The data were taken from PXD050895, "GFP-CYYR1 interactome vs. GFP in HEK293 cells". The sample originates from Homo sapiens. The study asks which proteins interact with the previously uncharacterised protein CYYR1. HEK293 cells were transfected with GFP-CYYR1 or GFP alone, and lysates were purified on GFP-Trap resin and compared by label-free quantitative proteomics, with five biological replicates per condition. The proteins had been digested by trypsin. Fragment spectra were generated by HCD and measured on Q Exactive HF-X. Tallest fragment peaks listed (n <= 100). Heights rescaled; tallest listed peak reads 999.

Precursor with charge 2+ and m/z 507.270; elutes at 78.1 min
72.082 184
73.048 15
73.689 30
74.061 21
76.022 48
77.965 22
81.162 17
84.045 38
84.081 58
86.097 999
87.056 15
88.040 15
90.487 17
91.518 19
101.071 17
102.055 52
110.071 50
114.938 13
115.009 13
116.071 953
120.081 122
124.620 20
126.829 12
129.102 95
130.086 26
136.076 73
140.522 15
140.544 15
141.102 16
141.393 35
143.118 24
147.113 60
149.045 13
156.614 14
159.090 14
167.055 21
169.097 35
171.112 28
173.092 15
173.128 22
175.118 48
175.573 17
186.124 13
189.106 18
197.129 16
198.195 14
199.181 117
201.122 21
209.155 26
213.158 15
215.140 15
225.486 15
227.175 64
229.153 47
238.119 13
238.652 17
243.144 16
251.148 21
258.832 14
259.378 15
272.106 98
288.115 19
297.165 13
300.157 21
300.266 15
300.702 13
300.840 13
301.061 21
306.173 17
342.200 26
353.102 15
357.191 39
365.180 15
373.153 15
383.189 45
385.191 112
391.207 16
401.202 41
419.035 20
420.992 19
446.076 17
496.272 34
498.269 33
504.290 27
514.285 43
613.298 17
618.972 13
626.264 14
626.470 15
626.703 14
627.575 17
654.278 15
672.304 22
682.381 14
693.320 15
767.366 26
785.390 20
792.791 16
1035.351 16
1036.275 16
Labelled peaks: 116.071 is y(1) +P | 229.153 is y(2) +L | 227.175 is b(2) +IL | 342.200 is b(3) +D | 514.285 is b(5) +AT | 682.381 is b(7) +PA | 785.390 is b(8) +C | 385.191 is y(4)-H2O | 496.272 is b(5)-H2O | 767.366 is b(8)-H2O | 199.181 is a(2) | 498.269 is parent-H2O(2+) | 141.102 is internal PA-CO | 169.097 is internal PA | 173.092 is internal AT | 272.106 is internal PAC | 300.157 is internal LDA | 373.153 is internal TPAC | 401.202 is internal LDAT | 74.061 is imm. T | 86.097 is imm. L/I | 88.040 is imm. D
Putative peptide: ILDATPACLP
Chance of being right: 95%
Theoretical neutral mass: 1012.5263 Da
Protein's organism: Homo sapiens
Residues whose order the peaks leave open: A4-T5, P6-A7